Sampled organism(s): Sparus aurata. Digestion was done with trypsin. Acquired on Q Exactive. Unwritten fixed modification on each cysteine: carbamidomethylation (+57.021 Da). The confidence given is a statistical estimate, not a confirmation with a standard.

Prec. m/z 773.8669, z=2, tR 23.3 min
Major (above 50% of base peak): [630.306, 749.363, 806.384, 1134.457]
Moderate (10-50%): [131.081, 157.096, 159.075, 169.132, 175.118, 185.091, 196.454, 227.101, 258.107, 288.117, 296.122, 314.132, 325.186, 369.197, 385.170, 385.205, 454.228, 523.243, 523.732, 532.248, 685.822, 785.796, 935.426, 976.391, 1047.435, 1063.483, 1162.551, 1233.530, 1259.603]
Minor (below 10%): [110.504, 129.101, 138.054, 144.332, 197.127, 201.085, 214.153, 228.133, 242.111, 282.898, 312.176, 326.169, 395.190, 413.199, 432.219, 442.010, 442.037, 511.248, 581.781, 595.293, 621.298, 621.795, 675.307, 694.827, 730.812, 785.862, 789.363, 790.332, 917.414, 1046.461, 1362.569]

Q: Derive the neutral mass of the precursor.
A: The calculation (m/z − 1.00728) × 2 returns 1545.719 Da.

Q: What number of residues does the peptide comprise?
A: It contains 15 residues.

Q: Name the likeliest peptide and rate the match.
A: SAEPVQEGPGPEGHR
Match confidence: 99%
Runners-up: -

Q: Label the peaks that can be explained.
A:
| m/z | ion |
|---|---|
| 175.12 | y1 |
| 312.18 | y2 |
| 369.20 | y3 |
| 595.29 | y5 |
| 749.36 | y7 |
| 806.38 | y8 |
| 935.43 | y9 |
| 1063.48 | y10 |
| 532.25 | y10++ |
| 1162.55 | y11 |
| 581.78 | y11++ |
| 1259.60 | y12 |
| 630.31 | y12++ |
| 694.83 | y13++ |
| 159.08 | b2 |
| 288.12 | b3 |
| 385.17 | b4 |
| 789.36 | y8-NH3 |
| 917.41 | y9-H2O |
| 1046.46 | y10-NH3 |
| 523.24 | y10-H2O++ |
| 523.73 | y10-NH3++ |
| 621.30 | y12-H2O++ |
| 621.80 | y12-NH3++ |
| 685.82 | y13-H2O++ |
| 131.08 | a2 |
| 169.13 | int PV-CO |
| 197.13 | int PV |
| 201.09 | int AE |
| 227.10 | int EP |
| 228.13 | int VQ |
| 258.11 | int QE |
| 325.19 | int PVQ |
| 326.17 | int EPV |
| 454.23 | int EPVQ |
| 511.25 | int PVQEG |
Probable second peptide in the scan: SPEVSAGEDQDDAAR/2 at m/z 773.83, with b2 185.09, b3 314.13, b4 413.20, y4 432.22, y7 790.33, y9 976.39, y11 1134.46, y12 1233.53, y13 1362.57